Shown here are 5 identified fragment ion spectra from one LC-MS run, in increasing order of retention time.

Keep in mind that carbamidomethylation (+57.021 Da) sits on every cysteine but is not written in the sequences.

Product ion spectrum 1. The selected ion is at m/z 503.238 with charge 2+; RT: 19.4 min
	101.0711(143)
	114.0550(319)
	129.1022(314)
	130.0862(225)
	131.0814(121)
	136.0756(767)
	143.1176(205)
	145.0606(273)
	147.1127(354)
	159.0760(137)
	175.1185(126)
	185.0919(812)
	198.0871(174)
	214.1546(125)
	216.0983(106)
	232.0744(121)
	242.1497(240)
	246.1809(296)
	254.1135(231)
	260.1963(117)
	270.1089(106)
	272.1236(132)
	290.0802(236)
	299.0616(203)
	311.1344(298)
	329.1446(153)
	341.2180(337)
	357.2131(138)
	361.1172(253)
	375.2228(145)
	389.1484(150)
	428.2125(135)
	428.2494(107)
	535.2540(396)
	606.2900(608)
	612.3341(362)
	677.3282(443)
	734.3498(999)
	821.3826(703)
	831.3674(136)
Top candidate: [Acetyl]-AASGAACEVK, near certain
Cleavages seen: 9 of 9; Neutral mass: 1004.461 Da
Peak annotations: 147.1127: y1, 246.1809: y2, 375.2228: y3, 535.2540: y4, 606.2900: y5, 677.3282: y6, 734.3498: y7, 821.3826: y8, 114.0550: b1, 185.0919: b2, 272.1236: b3, 329.1446: b4, 129.1022: y1-H2O, 130.0862: y1-NH3, 357.2131: y3-H2O, 254.1135: b3-H2O, 311.1344: b4-H2O, 131.0814: int(AS-CO), 145.0606: int(SG), 159.0760: int(AS), 198.0871: int(ASG-H2O), 216.0983: int(ASG), 232.0744: int(AC), 290.0802: int(CE), 361.1172: int(ACE), 389.1484: int(CEV)

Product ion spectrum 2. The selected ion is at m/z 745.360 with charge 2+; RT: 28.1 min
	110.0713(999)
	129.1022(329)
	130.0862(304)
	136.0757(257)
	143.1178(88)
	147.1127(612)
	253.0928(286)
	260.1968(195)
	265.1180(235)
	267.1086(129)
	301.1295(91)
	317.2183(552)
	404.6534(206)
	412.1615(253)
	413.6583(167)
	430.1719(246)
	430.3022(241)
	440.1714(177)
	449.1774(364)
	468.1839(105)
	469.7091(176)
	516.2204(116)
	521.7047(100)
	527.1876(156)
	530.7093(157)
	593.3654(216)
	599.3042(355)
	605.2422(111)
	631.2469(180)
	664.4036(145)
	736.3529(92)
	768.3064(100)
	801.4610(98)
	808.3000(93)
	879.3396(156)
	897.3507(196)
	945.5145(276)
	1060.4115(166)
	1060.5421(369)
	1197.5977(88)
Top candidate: EYHDGSHAYIGLK, near certain
Cleavages seen: 10 of 12; Neutral mass: 1488.705 Da
Peak annotations: 147.1127: y1, 260.1968: y2, 317.2183: y3, 430.3022: y4, 593.3654: y5, 664.4036: y6, 801.4610: y7, 945.5145: y9, 1060.5421: y10, 1197.5977: y11, 599.3042: y11²⁺, 430.1719: b3, 413.6583: b7²⁺, 897.3507: b8, 449.1774: b8²⁺, 1060.4115: b9, 530.7093: b9²⁺, 129.1022: y1-H2O, 130.0862: y1-NH3, 412.1615: b3-H2O, 527.1876: b4-H2O, 808.3000: b7-H2O, 404.6534: b7-H2O²⁺, 879.3396: b8-H2O, 440.1714: b8-H2O²⁺, 521.7047: b9-H2O²⁺, 265.1180: a2, 736.3529: p-H2O²⁺, 253.0928: int(HD), 301.1295: int(YH), 110.0713: immonium H, 136.0757: immonium Y

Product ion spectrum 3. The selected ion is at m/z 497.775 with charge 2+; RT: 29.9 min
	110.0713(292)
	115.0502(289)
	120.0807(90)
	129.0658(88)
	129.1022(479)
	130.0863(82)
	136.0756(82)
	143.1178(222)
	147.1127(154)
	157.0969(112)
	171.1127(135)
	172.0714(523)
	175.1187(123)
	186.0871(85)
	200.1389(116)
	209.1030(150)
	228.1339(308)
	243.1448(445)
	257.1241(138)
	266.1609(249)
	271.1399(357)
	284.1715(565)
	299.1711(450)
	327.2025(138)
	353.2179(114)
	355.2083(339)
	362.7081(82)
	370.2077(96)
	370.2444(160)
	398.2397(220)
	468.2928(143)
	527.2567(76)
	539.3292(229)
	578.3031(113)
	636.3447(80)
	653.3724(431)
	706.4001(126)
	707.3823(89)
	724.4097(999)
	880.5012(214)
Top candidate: [Carbamyl]-AGVANALAHK, near certain
Cleavages seen: 9 of 9; Neutral mass: 993.535 Da
Peak annotations: 147.1127: y1, 284.1715: y2, 355.2083: y3, 468.2928: y4, 539.3292: y5, 653.3724: y6, 724.4097: y7, 362.7081: y7²⁺, 880.5012: y9, 115.0502: b1, 172.0714: b2, 271.1399: b3, 527.2567: b6, 129.1022: y1-H2O, 130.0863: y1-NH3, 266.1609: y2-H2O, 636.3447: y6-NH3, 707.3823: y7-NH3, 243.1448: a3, 143.1178: int(VA-CO), 157.0969: int(GV), 171.1127: int(VA), 186.0871: int(AN), 209.1030: int(AH), 228.1339: int(GVA), 257.1241: int(ANA), 299.1711: int(NAL), 370.2077: int(ANAL), 110.0713: immonium H

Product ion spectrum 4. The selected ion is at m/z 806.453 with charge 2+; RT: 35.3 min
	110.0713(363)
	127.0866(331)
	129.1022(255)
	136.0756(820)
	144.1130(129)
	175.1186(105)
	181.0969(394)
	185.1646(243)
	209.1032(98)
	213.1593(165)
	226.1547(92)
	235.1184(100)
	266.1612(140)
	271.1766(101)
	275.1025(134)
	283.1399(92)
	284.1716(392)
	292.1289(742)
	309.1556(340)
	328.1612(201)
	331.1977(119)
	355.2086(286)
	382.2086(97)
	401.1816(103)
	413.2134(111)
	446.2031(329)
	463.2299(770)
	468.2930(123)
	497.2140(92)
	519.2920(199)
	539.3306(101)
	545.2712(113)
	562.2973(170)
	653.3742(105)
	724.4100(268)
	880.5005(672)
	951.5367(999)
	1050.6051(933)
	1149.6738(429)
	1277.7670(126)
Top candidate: [Carbamyl]-YQKVVAGVANALAHK, very likely / YQK[Carbamyl]VVAGVANALAHK, long shot
These differ only in where the modification sits.
Cleavages seen: 11 of 14; Neutral mass: 1610.891 Da
Peak annotations (top candidate): 284.1716: y2, 355.2086: y3, 468.2930: y4, 539.3306: y5, 653.3742: y6, 724.4100: y7, 880.5005: y9, 951.5367: y10, 1050.6051: y11, 1149.6738: y12, 1277.7670: y13, 463.2299: b3, 562.2973: b4, 129.1022: y1-H2O, 266.1612: y2-H2O, 446.2031: b3-NH3, 545.2712: b4-NH3, 209.1032: int(AH), 110.0713: immonium H, 136.0756: immonium Y

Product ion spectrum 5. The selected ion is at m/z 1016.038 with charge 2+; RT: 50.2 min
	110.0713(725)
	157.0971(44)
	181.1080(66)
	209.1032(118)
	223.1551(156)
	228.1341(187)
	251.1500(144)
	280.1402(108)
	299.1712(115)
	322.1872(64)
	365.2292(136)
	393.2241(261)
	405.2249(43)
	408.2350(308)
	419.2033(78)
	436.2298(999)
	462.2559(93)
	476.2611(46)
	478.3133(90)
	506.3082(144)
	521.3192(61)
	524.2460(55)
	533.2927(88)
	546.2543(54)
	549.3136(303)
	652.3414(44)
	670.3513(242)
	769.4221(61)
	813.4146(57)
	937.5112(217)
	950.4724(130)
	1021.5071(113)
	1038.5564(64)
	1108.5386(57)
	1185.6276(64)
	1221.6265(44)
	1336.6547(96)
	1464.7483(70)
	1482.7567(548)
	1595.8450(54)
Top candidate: [Carbamyl]-LAAHLPAEFTPAVHASLDK, near certain
Cleavages seen: 12 of 18; Neutral mass: 2030.061 Da
Peak annotations: 462.2559: y4, 533.2927: y5, 670.3513: y6, 769.4221: y7, 937.5112: y9, 1038.5564: y10, 1185.6276: y11, 1482.7567: y14, 1595.8450: y15, 157.0971: b1, 228.1341: b2, 299.1712: b3, 436.2298: b4, 549.3136: b5, 652.3414: y6-H2O, 1464.7483: y14-H2O, 408.2350: a4, 521.3192: a5, 181.1080: int(AH-CO), 209.1032: int(AH), 223.1551: int(HL-CO), 251.1500: int(HL), 280.1402: int(AAH), 322.1872: int(AHL), 393.2241: int(AAHL), 405.2249: int(PAVH), 476.2611: int(PAVHA), 546.2543: int(PAEFT), 110.0713: immonium H

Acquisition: The specimen is from Homo sapiens. Experimental condition: clinical group: histologically normal; time: adult; material: lung; extract: basic reversed-phase peptide fractionation; method: basic reversed-phase fractionation, LTQ Orbitrap Velos; fraction: 13. Tandem mass spectra were obtained by HCD.